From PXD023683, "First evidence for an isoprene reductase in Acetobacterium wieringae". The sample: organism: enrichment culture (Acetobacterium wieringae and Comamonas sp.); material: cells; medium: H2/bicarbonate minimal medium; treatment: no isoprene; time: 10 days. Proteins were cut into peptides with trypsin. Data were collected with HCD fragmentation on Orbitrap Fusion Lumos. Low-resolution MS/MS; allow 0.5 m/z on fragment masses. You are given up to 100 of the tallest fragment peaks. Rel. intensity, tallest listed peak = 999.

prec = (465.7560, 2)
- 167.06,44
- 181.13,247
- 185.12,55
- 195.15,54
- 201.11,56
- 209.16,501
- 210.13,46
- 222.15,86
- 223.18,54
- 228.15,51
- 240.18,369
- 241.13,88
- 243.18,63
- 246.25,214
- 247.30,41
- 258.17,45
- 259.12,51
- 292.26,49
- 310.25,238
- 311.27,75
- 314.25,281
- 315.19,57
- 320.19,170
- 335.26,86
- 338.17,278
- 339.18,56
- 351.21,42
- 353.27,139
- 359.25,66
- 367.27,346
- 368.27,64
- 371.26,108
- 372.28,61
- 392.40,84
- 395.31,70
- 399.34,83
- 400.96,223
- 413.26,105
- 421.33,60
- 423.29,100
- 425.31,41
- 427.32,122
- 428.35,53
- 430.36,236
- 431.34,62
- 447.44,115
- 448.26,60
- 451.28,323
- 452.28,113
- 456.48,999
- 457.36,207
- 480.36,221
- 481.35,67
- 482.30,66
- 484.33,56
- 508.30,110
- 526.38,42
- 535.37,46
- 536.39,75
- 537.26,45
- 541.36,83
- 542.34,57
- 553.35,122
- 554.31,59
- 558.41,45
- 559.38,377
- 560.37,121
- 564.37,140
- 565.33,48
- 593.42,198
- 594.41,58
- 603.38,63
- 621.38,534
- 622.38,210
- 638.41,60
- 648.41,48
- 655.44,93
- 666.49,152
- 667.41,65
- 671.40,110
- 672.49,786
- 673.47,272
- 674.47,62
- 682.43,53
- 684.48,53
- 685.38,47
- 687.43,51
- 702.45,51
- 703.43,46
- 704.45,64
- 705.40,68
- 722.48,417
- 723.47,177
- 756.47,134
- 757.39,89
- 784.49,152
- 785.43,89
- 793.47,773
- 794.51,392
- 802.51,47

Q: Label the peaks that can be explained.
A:
367.27	y3
480.36	y4
593.42	y5
722.48	y6
793.47	y7
209.16	b2
338.17	b3
451.28	b4
564.37	b5
621.38	b6
784.49	b7
292.26	y2-H2O
704.45	y6-H2O
705.40	y6-NH3
320.19	b3-H2O
603.38	b6-H2O
181.13	a2
423.29	a4
536.39	a5
756.47	a7
310.25	y2 or a3
456.48	prec-H2O++
368.27	y3 isotope
452.28	b4 isotope
481.35	y4 isotope
565.33	b5 isotope
594.41	y5 isotope
622.38	b6 isotope
723.47	y6 isotope
785.43	b7 isotope
794.51	y7 isotope

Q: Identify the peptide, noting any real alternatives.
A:
1. HAEILGYK - 0.99

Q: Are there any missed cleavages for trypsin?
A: Zero missed sites.

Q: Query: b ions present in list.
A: b2, b3, b4, b5, b6 and b7.

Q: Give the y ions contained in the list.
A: y3, y4, y5, y6 and y7.

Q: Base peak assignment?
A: The annotation at m/z 456.48 is prec-H2O++, which stands for the whole peptide after loss of water.